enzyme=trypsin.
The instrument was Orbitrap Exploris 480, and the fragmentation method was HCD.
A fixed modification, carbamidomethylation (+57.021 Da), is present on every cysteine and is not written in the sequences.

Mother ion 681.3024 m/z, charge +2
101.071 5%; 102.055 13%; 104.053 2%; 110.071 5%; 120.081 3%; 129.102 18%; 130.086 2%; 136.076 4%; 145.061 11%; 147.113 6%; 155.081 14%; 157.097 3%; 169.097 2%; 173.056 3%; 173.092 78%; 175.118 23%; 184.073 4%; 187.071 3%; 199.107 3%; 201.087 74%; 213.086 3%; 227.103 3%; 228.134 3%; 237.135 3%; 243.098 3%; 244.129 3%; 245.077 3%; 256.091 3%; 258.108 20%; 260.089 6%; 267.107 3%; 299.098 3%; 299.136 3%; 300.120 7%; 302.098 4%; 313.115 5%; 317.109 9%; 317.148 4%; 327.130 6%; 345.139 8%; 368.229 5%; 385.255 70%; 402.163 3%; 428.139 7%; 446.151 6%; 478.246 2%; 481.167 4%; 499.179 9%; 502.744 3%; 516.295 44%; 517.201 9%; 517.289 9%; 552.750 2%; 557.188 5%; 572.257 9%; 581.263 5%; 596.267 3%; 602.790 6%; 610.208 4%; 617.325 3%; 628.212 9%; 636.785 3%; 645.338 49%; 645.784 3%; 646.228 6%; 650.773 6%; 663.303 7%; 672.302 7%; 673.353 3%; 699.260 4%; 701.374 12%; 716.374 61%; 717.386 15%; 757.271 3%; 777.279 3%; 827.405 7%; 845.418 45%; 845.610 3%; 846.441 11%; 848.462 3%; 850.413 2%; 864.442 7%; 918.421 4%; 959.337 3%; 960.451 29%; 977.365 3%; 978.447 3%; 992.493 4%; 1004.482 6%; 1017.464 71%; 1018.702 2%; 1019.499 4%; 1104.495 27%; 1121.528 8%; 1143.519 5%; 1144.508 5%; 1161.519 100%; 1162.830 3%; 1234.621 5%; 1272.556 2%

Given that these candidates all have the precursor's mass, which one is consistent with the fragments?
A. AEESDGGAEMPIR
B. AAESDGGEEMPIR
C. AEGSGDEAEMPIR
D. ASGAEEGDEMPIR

(C)
b and y ions with a match: 11 for A, 6 for B, 18 for C and 6 for D.

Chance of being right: 0.99
Matched peaks: y11 at 1161.52, a2 at 173.09, b2 at 201.09, y9 at 1017.46, y3 at 385.26, y6 at 716.37, y5 at 645.34, y7 at 845.42, y4 at 516.30, y8 at 960.45, y10 at 1104.50, y1 at 175.12, b3 at 258.11, immonium E at 102.06, internal GS at 145.06, y11-H2O^2 at 572.26, internal GSGD at 317.11, b6-H2O at 499.18, b4 at 345.14, parent-H2O^2 at 672.30, y7-H2O at 827.41, b4-H2O at 327.13, b7 at 646.23, internal SGD at 260.09, y11-H2O at 1143.52, y11^2 at 581.26, y3-NH3 at 368.23, a4 at 317.15, b8-H2O at 699.26, internal GDE at 302.10, internal GD at 173.06, internal DE at 245.08, b10-H2O at 959.34, y12^2 at 645.78, internal EG at 187.07, y12-H2O^2 at 636.79, b5 at 402.16, immonium M at 104.05, y12-H2O at 1272.56, y10^2 at 552.75
Probable second peptide in the scan: KLEQYPGQLMR, charge 2, m/z 681.86; its peaks: y6 at 701.37, y7 at 864.44, y8 at 992.49, y10 at 1234.62